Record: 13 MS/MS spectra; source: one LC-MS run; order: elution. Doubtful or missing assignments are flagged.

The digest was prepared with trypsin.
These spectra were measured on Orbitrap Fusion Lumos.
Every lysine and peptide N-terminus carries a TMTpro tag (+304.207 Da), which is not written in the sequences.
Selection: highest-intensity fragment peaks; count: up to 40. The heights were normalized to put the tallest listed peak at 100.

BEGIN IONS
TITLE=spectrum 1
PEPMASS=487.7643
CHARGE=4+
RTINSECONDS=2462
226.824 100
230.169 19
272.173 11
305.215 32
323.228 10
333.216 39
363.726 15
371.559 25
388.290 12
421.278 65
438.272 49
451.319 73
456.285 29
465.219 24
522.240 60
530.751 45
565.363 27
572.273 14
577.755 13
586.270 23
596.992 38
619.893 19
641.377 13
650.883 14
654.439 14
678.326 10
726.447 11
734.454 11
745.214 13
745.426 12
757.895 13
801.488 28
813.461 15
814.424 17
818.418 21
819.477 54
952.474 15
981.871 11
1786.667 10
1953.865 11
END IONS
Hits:
* DEEHNNQVLNK, 0.99
Mass error: -1.3 ppm | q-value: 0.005
Fragment annotation: intact tag 305.215 | y1+ 451.319 | b5++ 465.219 | b6++ 522.240 | y2+ 565.363 | b7-NH3++ 577.755 | b7++ 586.270 | b3+ 678.326

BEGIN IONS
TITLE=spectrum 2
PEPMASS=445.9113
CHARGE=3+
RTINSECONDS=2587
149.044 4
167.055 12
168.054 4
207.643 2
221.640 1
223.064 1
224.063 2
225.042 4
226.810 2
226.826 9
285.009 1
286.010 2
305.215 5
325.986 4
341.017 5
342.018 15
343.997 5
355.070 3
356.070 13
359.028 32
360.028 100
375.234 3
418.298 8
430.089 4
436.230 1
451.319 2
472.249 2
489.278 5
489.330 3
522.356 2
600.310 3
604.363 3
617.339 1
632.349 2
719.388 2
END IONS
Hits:
* IADDQNSLR, 0.90
Mass error: +0.4 ppm | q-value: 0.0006
Fragment annotation: intact tag 305.215 | y3+ 375.234 | b1+ 418.298 | y4-NH3+ 472.249 | y4+ 489.278 | b2+ 489.330 | y5-NH3+ 600.310 | b3+ 604.363 | y5+ 617.339 | b4+ 719.388

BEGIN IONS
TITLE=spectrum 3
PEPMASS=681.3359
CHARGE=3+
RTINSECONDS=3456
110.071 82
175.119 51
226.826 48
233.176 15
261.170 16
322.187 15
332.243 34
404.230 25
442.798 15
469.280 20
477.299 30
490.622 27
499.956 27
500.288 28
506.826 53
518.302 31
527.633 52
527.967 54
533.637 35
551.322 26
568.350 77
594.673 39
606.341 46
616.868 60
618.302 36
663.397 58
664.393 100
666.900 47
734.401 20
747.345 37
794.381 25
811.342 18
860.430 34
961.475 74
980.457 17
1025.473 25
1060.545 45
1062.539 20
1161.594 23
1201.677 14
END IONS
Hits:
* TAEQQEAWQAYAEGR, 0.90
Mass error: +1.6 ppm | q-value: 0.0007
Fragment annotation: y1+ 175.119 | b2+ 477.299 | b3+ 606.341 | b4+ 734.401 | y7+ 794.381 | y8+ 980.457 | b7+ 1062.539

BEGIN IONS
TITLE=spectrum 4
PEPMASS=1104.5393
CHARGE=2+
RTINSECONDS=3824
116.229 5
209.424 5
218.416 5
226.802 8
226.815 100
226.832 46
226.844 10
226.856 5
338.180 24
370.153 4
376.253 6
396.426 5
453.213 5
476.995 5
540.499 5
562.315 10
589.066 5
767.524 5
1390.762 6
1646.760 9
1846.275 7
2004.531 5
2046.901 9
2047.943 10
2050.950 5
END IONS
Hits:
* AADGSTVAQTALSYDDYR, 0.90
Mass error: -1.2 ppm | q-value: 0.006
Fragment annotation: y2+ 338.180 | b1+ 376.253 | y3+ 453.213 | b3+ 562.315 | b12+ 1390.762 | y15+ 1646.760

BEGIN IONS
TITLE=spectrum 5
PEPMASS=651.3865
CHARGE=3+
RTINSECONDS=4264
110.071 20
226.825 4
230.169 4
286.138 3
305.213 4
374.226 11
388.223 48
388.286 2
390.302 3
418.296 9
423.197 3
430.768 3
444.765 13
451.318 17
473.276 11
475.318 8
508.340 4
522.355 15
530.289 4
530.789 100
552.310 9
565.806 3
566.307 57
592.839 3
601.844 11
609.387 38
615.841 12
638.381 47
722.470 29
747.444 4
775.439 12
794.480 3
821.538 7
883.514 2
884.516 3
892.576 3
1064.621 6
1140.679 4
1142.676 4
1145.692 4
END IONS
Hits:
* IGYHLGDAVLSAK, 0.99
Mass error: -0.6 ppm | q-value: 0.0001
Fragment annotation: H immonium 110.071 | int. LGD 286.138 | intact tag 305.213 | b4++ 388.223 | a1+ 390.302 | b1+ 418.296 | int. HLGD 423.197 | b5++ 444.765 | y1+ 451.318 | b6++ 473.276 | b2+ 475.318 | y2+ 522.355 | b7++ 530.789 | b8++ 566.307 | y3+ 609.387 | b9++ 615.841 | b3+ 638.381 | y4+ 722.470 | a4+ 747.444 | b4+ 775.439 | y5+ 821.538 | y6+ 892.576 | y8+ 1064.621

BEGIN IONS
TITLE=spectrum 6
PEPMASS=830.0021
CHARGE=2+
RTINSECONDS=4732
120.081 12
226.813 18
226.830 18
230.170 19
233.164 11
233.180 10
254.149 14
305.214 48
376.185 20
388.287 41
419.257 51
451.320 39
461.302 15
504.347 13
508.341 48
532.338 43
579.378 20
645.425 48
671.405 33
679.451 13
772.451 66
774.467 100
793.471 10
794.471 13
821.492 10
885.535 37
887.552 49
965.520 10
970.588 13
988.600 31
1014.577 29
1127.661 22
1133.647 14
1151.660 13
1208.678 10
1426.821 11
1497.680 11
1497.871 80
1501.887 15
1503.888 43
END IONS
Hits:
* NLLEITYGK, 0.99
Mass error: -0.2 ppm | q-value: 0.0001
Fragment annotation: intact tag 305.214 | b1+ 419.257 | y1+ 451.320 | a2+ 504.347 | y2+ 508.341 | b2+ 532.338 | b3+ 645.425 | y3+ 671.405 | y4+ 772.451 | b4+ 774.467 | p-NH3++ 821.492 | y5+ 885.535 | b5+ 887.552 | b6-H2O+ 970.588 | b6+ 988.600 | y6+ 1014.577 | y7+ 1127.661 | b7-H2O+ 1133.647 | b7+ 1151.660 | b8+ 1208.678

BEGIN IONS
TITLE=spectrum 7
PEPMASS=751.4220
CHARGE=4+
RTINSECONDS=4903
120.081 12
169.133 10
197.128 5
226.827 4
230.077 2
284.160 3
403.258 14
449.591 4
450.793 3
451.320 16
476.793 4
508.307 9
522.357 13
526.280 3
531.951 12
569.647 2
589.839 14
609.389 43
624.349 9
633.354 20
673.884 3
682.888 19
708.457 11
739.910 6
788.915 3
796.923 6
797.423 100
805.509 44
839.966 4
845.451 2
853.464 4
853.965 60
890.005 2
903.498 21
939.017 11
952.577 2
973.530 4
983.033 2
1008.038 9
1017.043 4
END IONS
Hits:
* YKDYSVNDLVASSFPVSAK, 0.99
Mass error: +0.2 ppm | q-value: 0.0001
Fragment annotation: F immonium 120.081 | int. PV-CO 169.133 | int. PV 197.128 | int. ND 230.077 | int. PVS 284.160 | y5++ 403.258 | b2++ 450.793 | y1+ 451.320 | y6++ 476.793 | b3++ 508.307 | y2+ 522.357 | b4++ 589.839 | y3+ 609.389 | b5-H2O++ 624.349 | b5++ 633.354 | b6-H2O++ 673.884 | b6++ 682.888 | y4+ 708.457 | b7++ 739.910 | b8-NH3++ 788.915 | b8++ 797.423 | y5+ 805.509 | b9-NH3++ 845.451 | b9++ 853.965 | b10++ 903.498 | b11++ 939.017 | y6+ 952.577 | b12-H2O++ 973.530 | b13-H2O++ 1017.043

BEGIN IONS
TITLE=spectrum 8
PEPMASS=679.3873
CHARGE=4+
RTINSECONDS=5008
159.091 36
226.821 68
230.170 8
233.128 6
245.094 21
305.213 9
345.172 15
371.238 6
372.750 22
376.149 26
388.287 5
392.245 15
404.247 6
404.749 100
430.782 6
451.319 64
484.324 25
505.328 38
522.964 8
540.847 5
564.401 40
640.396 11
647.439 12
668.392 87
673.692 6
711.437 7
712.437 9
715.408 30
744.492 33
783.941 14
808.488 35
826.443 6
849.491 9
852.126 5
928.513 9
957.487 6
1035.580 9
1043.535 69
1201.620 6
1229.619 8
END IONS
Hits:
* TIKEYADHIWHIDPVRL, 0.90
Mass error: -0.0 ppm | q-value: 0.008
Fragment annotation: W immonium 159.091 | intact tag 305.213 | y4+ 484.324 | b8+++ 522.964 | b4++ 540.847 | y6+ 712.437 | b7++ 715.408 | b8++ 783.941 | y7+ 849.491 | y8+ 1035.580
Probable co-eluting peptide: SIYPYDWPM(ox)IK (3+), giving y1+ 451.319 | b2+ 505.328 | y2+ 564.401 | b3+ 668.392 | y3+ 711.437 | y4+ 808.488 | b5+ 928.513 | b6+ 1043.535 | b7+ 1229.619

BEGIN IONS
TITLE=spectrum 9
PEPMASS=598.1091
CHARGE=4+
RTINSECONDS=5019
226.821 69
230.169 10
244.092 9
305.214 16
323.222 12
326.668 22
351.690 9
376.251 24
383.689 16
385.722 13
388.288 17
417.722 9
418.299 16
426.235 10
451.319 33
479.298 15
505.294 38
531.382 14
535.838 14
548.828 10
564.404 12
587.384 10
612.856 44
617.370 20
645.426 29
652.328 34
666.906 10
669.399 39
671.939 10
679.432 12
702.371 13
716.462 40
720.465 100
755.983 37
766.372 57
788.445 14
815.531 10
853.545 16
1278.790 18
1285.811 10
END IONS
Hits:
* AEM(ox)NIAPGKPLELLLR, 0.99
Mass error: +0.5 ppm | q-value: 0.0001
Fragment annotation: intact tag 305.214 | b1+ 376.251 | b2+ 505.294 | int. PGK 587.384 | b3+ 652.328 | y9++ 671.939 | b4-CH4SO+ 702.371 | y10++ 720.465 | y11++ 755.983 | b4+ 766.372 | y7+ 853.545

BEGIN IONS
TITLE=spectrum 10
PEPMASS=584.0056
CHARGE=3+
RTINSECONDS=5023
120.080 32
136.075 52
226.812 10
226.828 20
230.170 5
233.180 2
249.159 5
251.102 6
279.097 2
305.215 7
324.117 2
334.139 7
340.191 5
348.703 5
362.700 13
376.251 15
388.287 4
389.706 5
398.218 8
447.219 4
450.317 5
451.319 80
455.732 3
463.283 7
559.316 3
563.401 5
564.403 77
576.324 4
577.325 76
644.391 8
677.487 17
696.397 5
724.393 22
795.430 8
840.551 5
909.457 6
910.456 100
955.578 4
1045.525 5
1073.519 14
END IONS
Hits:
* ASNFADYLLK, 0.99
Mass error: -0.5 ppm | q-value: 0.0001
Fragment annotation: F immonium 120.080 | Y immonium 136.075 | int. DY-CO 251.102 | int. DY 279.097 | intact tag 305.215 | int. FAD 334.139 | b1+ 376.251 | y1+ 451.319 | b2+ 463.283 | b3-H2O+ 559.316 | y2+ 564.403 | b3+ 577.325 | y3+ 677.487 | a4+ 696.397 | b4+ 724.393 | b5+ 795.430 | y4+ 840.551 | b6+ 910.456 | y5+ 955.578 | a7+ 1045.525 | b7+ 1073.519

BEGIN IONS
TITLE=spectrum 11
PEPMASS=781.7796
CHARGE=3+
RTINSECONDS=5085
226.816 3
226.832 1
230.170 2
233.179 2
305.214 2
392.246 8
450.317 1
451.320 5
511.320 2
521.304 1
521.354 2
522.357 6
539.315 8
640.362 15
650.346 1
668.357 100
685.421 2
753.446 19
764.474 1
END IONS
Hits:
* VGTLSVSQMQMIEIAK, 0.60
Fragment annotation: intact tag 305.214 | y1+ 451.320 | y2+ 522.357 | y4+ 764.474

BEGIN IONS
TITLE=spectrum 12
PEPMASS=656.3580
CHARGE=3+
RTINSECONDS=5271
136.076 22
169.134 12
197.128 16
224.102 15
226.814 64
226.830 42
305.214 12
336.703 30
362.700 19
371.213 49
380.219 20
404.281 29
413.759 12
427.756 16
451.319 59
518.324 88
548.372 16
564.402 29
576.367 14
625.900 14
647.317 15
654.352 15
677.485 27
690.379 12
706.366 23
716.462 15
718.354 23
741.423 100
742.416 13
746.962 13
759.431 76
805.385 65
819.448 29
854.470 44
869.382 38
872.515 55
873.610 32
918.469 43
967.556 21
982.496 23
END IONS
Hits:
* VNPGSIILSAEM(ox)M(ox)LR, 0.90
Mass error: -1.5 ppm | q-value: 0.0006
Fragment annotation: intact tag 305.214 | b1+ 404.281 | b2+ 518.324 | y5-CH4SO+ 647.317 | y6-CH4SO+ 718.354 | b5-H2O+ 741.423 | b5+ 759.431 | y7-CH4SO+ 805.385 | y7+ 869.382 | b6+ 872.515 | y8-CH4SO+ 918.469

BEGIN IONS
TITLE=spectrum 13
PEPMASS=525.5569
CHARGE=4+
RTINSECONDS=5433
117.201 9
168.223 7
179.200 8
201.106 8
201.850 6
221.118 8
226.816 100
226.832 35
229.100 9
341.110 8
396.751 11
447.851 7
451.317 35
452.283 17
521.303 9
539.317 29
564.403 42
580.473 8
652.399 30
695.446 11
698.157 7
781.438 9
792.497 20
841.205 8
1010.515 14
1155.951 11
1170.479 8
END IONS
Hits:
* FSLEGGDALIPMLK, 0.99
Mass error: -0.4 ppm | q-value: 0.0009
Fragment annotation: int. PM-CO 201.106 | int. PM 229.100 | y4++ 396.751 | y1+ 451.317 | b1+ 452.283 | p-NH3++++ 521.303 | b2+ 539.317 | y2+ 564.403 | b3+ 652.399 | y3+ 695.446 | b4+ 781.438 | y4+ 792.497 | b7+ 1010.515